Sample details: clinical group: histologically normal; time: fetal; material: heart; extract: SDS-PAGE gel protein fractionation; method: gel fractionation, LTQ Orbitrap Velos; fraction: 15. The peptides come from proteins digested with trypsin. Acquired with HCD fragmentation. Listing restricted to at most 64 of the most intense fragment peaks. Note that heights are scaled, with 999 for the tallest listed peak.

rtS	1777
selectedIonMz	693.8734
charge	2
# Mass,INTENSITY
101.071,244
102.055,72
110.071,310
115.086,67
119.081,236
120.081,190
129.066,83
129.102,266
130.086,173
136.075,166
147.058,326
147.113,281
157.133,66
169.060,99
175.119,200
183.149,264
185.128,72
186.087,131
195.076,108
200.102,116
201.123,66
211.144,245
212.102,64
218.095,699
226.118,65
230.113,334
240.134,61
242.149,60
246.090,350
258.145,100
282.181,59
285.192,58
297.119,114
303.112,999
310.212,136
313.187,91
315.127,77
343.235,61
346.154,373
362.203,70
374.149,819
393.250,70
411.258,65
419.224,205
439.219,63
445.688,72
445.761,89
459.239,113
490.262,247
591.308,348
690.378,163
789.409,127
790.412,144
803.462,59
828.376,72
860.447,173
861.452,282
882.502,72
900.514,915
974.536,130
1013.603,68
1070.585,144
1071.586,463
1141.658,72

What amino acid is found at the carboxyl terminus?
Lysine, symbol K.

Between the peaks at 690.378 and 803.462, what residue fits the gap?
Measured gap 113.084 versus residue mass 113.084: a match to leucine or isoleucine (L/I).

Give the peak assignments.
303.112 is b3 | 900.514 is y9 | 374.149 is b4 | 218.095 is a2 | 346.154 is a4 | 246.090 is b2 | 591.308 is y6 | 230.113 is int. TAG | 147.058 is a1 | 147.113 is y1 | 129.102 is y1-H2O | 183.149 is int. IP-CO | 490.262 is y5 | 211.144 is int. IP | 101.071 is Q immonium | 419.224 is y4 | 130.086 is y1-NH3 | 690.378 is y7 | 310.212 is int. PLV | 200.102 is int. AGA | 258.145 is y2-NH3 | 313.187 is int. AGAI | 129.066 is int. AG | 185.128 is int. AI | 1141.658 is y12 | 882.502 is y9-H2O | 362.203 is y3 | 1013.603 is y10 | 201.123 is int. VT | 157.133 is int. AI-CO | 411.258 is int. PLVT | 212.102 is int. TAG-H2O | 242.149 is int. GAI | 282.181 is int. AIP | 803.462 is y8

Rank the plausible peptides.
[Carbamyl]-MAGAIPLVTAGSQK
Certainty: high

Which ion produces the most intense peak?
That peak, m/z 303.112, is b3: the first 3 residues (MAG), charge 1+.

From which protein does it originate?
Quinone oxidoreductase PIG3 (TP53I3, Q53FA7), residues 163 to 176.